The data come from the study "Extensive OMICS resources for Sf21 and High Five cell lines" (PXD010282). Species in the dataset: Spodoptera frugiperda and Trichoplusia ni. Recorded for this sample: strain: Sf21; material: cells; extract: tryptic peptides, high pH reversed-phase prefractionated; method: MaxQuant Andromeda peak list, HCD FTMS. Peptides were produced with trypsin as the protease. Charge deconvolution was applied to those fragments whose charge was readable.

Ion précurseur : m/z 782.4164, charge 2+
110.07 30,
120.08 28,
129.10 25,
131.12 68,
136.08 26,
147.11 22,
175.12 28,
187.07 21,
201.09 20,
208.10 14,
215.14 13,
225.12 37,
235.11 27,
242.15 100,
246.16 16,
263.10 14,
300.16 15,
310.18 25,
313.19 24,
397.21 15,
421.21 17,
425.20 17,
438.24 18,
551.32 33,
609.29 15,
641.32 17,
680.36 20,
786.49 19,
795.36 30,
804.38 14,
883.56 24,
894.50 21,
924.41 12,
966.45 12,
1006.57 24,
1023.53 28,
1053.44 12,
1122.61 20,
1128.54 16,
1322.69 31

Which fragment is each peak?
y1-H2O+ (129.10), imm(Y) (136.08), y1+ (147.11), internal AE (201.09), internal TL (215.14), b2-NH3+ (225.12), b2+ (242.15), internal AEV (300.16), y2+ (310.18), b3+ (313.19), y3-NH3+ (421.21), b4-NH3+ (425.20), y3+ (438.24), y4+ (551.32), y5+ (680.36), y7+ (894.50), y8+ (1023.53), y9+ (1122.61), y11+ (1322.69)

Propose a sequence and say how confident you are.
1. LQAEVETLELQYK - 99%

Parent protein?
non-specific serine/threonine protein kinase (LOC118276640, A0A9R0DZ51, Spodoptera frugiperda), residues 717 to 729.

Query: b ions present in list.
b2 and b3.